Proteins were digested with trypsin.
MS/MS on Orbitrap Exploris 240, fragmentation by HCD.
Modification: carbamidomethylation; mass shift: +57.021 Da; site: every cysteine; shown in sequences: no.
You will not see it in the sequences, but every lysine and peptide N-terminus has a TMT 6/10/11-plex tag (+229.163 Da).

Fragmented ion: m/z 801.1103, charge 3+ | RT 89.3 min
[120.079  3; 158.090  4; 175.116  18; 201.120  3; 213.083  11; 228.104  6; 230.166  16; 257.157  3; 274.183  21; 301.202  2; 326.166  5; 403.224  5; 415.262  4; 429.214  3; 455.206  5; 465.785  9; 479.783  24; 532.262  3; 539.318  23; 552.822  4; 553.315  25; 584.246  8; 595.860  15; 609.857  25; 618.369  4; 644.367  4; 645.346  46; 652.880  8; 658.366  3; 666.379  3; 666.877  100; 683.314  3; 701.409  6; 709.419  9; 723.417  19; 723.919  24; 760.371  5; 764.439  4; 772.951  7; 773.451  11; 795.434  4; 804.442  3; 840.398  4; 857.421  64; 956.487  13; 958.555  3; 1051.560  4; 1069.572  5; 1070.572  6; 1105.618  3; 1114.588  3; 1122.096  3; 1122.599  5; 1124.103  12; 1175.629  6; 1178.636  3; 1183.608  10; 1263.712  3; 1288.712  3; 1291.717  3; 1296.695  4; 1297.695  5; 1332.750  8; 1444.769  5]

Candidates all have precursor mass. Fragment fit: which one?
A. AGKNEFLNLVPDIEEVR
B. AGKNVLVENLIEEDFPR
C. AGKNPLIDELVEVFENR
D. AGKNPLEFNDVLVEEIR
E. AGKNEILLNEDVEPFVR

Answer: A
Matched b and y ions by option: 22 for A, 3 for B, 3 for C, 4 for D and 6 for E.

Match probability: 0.99
Peak annotations: 120.079: imm F, 158.090: y1-NH3, 175.116: y1, 213.083: int PD, 230.166: tag ion, 257.157: y2-NH3, 274.183: y2, 301.202: b1, 326.166: int PDI, 403.224: y3, 415.262: b4++, 429.214: y7++, 455.206: int PDIE, 479.783: b5++, 532.262: y4, 553.315: b6++, 584.246: int PDIEE, 609.857: b7++, 645.346: y5, 658.366: b8-NH3++, 666.877: b8++, 683.314: int PDIEEV, 723.417: b9++, 723.919: b9++ iso1, 760.371: y6, 764.439: b10-NH3++, 772.951: b10++, 773.451: b10++ iso1, 795.434: p-NH3+++, 840.398: y7-NH3, 857.421: y7, 956.487: y8, 958.555: b5, 1051.560: y9-H2O, 1069.572: y9, 1070.572: y9 iso1, 1105.618: b6, 1183.608: y10, 1296.695: y11, 1297.695: y11 iso1, 1332.750: b8